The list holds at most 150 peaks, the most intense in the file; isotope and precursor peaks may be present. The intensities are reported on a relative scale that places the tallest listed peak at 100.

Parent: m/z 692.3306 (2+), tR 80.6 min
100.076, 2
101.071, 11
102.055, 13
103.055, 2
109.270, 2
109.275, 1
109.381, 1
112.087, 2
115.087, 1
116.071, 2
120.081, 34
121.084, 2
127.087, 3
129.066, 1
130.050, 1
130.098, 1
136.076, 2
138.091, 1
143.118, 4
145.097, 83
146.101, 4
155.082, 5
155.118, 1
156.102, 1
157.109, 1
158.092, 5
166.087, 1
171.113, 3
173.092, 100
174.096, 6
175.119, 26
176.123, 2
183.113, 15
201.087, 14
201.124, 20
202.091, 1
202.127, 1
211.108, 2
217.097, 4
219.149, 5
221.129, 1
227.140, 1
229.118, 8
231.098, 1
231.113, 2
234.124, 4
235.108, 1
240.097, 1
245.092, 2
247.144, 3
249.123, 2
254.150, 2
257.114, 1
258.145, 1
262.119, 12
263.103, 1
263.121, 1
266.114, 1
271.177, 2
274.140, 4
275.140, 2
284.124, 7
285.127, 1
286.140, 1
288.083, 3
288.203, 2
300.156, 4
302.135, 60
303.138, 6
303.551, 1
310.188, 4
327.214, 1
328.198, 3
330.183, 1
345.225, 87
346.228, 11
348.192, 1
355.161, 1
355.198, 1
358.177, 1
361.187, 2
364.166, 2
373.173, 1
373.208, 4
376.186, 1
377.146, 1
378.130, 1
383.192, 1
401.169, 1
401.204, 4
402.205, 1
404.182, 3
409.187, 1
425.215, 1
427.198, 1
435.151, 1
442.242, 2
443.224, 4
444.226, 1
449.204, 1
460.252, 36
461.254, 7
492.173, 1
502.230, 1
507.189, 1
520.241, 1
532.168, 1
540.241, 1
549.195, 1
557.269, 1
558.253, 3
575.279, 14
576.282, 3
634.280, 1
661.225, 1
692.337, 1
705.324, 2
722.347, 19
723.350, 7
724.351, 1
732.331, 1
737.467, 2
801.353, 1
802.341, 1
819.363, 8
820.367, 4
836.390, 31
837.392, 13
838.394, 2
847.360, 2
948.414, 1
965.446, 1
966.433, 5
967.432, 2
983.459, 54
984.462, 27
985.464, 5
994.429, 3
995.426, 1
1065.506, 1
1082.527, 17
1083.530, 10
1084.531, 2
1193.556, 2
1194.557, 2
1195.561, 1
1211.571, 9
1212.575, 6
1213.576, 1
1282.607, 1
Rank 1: TAEVFNFDDGIR (0.99)
Modifications: none | Calculated monoisotopic mass: 1382.6466 Da | Mass error: +0.0 ppm | Bond coverage: 11 of 11 | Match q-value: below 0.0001 | Order taken from the database: none
Ions assigned: imm(E) (102.06); imm(R-NH3) (112.09); imm(F) (120.08); imm(F) 13C (121.08); int. GI-CO (143.12); a2 (145.10); a2 13C (146.10); b2-H2O (155.08); y1-H2O (157.11); y1-NH3 (158.09); int. GI (171.11); b2 (173.09); b2 13C (174.10); y1 (175.12); y1 13C (176.12); int. AE (201.09); int. EV-CO (201.12); int. AE 13C (202.09); int. EV-CO 13C (202.13); int. EV-H2O (211.11); int. VF-CO (219.15); int. EV (229.12); int. FN-CO (234.12); int. FD-CO (235.11); int. VF (247.14); int. FN (262.12); int. FD (263.10); int. FN 13C (263.12); y2-NH3 (271.18); a3 (274.14); a3 13C (275.14); b3-H2O (284.12); b3-H2O 13C (285.13); int. DGI (286.14); int. DDG (288.08); y2 (288.20); int. AEV (300.16); b3 (302.14); b3 13C (303.14); y3-H2O (327.21); y3-NH3 (328.20); y3 (345.23); y3 13C (346.23); int. EVF-H2O (358.18); int. VFN (361.19); a4 (373.21); int. EVF (376.19); int. NFD (377.15); int. FDD (378.13); b4-H2O (383.19); int. DDGI (401.17); b4 (401.20); b4 13C (402.21); int. FNF (409.19); int. FDDG (435.15); y4-H2O (442.24); y4-NH3 (443.22); y4-NH3 13C (444.23); y4 (460.25); y4 13C (461.25); int. NFDD (492.17); y5-H2O (557.27); y5-NH3 (558.25); y5 (575.28); y5 13C (576.28); y6-NH3 (705.32); y6 (722.35); y6 13C (723.35); y6 13C2 (724.35); y7-NH3 (819.36); y7-NH3 13C (820.37); y7 (836.39); y7 13C (837.39); y7 13C2 (838.39); y8-H2O (965.45); y8-NH3 (966.43); y8-NH3 13C (967.43); y8 (983.46); y8 13C (984.46); y8 13C2 (985.46); y9-NH3 (1065.51); y9 (1082.53); y9 13C (1083.53); y9 13C2 (1084.53); y10-H2O (1193.56); y10-H2O 13C (1194.56); y10-H2O 13C2 (1195.56); y10 (1211.57); y10 13C (1212.58); y10 13C2 (1213.58); y11 (1282.61)

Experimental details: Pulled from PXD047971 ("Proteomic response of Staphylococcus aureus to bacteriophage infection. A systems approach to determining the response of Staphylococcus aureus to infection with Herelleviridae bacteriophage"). The sample analysed here came from Staphylococcus aureus. Recorded for this sample: strain: SA191REV (sequence type 239); material: cells; medium: LB. Enzyme: trypsin. Measurements were performed with Q Exactive HF as the instrument.